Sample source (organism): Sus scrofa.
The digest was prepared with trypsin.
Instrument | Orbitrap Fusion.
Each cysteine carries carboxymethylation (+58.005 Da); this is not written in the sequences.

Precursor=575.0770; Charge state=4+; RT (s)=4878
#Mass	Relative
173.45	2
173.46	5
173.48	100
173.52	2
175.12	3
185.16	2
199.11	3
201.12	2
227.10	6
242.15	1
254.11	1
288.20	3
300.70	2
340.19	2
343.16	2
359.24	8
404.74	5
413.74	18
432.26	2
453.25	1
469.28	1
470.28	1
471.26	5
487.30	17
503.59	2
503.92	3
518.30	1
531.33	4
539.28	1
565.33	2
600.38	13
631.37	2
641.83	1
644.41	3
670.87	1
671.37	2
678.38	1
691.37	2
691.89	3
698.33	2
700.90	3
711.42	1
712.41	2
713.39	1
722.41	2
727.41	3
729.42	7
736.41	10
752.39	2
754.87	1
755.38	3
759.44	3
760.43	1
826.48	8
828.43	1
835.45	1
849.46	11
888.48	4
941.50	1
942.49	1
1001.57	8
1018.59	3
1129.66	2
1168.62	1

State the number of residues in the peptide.
Its length is 21 residues.

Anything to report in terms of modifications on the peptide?
No.

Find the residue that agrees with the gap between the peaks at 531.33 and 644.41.
Gap of 113.08 observed, consistent with residue mass 113.08 for leucine or isoleucine (L/I).

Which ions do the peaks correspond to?
175.12 (y1 +R), 288.20 (y2 +I), 359.24 (y3 +A), 487.30 (y4 +Q), 600.38 (y5 +L), 300.70 (y5^2+), 729.42 (y6 +E), 826.48 (y7 +P), 413.74 (y7^2+), 432.26 (b4), 531.33 (b5 +V), 644.41 (b6 +L), 759.44 (b7 +D), 888.48 (b8 +E), 1001.57 (b9 +I), 1129.66 (b10 +K), 565.33 (b10^2+), 700.90 (b13^2+ +PSS), 736.41 (b14^2+ +A), 849.46 (b16^2+ +PE), 470.28 (y4-NH3), 711.42 (y6-H2O), 404.74 (y7-H2O^2+), 691.89 (b13-H2O^2+), 727.41 (b14-H2O^2+), 199.11 (PE-CO internal), 227.10 (PE internal), 242.15 (LQ internal), 340.19 (PEL internal), 343.16 (PSSA internal), 539.28 (PELQA internal)

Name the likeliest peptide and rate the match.
KFGVVLDEIKPSSAPELQAIR
How sure: confident

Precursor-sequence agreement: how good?
Calc. m/z 575.0770, error -0.1 ppm.